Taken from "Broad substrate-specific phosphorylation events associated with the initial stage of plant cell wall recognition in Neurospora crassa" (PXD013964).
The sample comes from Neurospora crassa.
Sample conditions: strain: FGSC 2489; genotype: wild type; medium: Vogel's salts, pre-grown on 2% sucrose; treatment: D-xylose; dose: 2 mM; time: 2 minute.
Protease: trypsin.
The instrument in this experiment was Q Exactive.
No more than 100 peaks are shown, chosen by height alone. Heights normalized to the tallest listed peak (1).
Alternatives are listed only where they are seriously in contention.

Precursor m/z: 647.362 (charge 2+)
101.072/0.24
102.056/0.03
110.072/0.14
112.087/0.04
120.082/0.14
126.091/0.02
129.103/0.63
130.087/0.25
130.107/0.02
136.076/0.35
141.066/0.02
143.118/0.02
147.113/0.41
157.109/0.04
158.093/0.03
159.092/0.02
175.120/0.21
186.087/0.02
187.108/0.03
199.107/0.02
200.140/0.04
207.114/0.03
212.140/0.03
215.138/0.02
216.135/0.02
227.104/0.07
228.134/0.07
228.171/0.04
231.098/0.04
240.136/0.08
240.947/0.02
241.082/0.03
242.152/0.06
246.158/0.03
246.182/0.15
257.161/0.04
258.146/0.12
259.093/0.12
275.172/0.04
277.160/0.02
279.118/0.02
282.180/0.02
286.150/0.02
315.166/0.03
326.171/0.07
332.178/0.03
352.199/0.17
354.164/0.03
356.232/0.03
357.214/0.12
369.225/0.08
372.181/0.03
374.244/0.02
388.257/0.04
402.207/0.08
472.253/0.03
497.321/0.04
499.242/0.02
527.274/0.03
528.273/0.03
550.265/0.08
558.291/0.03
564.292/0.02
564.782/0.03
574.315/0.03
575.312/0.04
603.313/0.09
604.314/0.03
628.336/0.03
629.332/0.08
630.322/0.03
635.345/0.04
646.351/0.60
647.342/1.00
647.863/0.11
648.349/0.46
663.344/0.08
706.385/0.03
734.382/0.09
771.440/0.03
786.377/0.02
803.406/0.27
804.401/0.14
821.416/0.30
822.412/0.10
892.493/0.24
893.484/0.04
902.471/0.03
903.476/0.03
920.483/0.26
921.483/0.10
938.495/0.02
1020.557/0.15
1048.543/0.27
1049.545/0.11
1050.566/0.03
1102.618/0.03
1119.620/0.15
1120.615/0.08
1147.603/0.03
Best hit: RTEYIASVQVK, probability 0.99
Molecular formula: C57H96N16O18
Matched intensity: 51%
Bonds covered: 7 of 10
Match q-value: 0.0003
From protein: Uncharacterized protein (NCU06446, Q7RYX1)
Species: Neurospora crassa
Peak identities:
mz,ion
129.103,y1-H2O
147.113,y1
136.076,immonium Y
821.416,b7
1048.543,b9
803.406,b7-H2O
920.483,b8
130.087,y1-NH3
101.072,immonium Q
892.493,a8
1119.620,y10-H2O
246.182,y2
258.146,internal-ASV
357.214,y3-NH3
1049.545,b9 13C
921.483,b8 13C
822.412,b7 13C
734.382,b6
402.207,b7-H2O++
550.265,b4
663.344,b5
240.136,internal-ASV-H2O
1120.615,y10-H2O 13C
228.134,internal-VQ
200.140,internal-VQ-CO
112.087,immonium R-NH3
231.098,internal-TE
228.171,y2-H2O
102.056,immonium E
356.232,y3-H2O
332.178,b5++
187.108,internal-SV
902.471,b8-H2O
315.166,internal-SVQ
903.476,b8-H2O 13C
1147.603,b10
706.385,a6
574.315,b10++
130.107,y1-H2O 13C
374.244,y3